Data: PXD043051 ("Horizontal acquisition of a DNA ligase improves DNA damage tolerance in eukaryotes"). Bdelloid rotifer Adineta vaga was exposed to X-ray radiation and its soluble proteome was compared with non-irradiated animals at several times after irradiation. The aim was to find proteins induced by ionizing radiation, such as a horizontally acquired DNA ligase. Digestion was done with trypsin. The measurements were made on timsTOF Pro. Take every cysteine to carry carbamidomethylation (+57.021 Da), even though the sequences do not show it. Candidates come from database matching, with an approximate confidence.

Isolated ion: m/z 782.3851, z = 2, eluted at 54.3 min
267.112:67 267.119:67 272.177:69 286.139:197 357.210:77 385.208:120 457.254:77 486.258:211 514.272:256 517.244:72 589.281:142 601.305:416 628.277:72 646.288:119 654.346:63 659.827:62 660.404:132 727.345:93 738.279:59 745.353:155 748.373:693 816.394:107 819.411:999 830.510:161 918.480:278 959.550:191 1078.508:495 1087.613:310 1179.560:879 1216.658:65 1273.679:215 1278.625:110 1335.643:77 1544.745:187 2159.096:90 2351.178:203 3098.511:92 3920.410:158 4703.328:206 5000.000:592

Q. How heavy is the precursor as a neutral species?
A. The expression (m/z − 1.00728) × 2 evaluates to 1562.756 Da.

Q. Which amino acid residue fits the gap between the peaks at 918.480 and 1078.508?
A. The observed gap, 160.028, agrees with the residue mass of cysteine (C) with carbamidomethylation, 160.031.

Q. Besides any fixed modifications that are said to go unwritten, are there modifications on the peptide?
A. No modifications to list.

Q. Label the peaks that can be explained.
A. b3 at 286.139; a4 at 357.210; b4 at 385.208; y4 at 457.254; b5 at 486.258; y5 at 514.272; y6 at 601.305; b6-H2O at 628.277; b6 at 646.288; b7-H2O at 727.345; b7 at 745.353; y7 at 748.373; b8 at 816.394; y8 at 819.411; y9 at 918.480; y10 at 1078.508; y11 at 1179.560; y12 at 1278.625; y13 at 1335.643

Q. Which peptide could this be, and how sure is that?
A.
#1 DIGVTCVAFSGGQPR, confident, 99%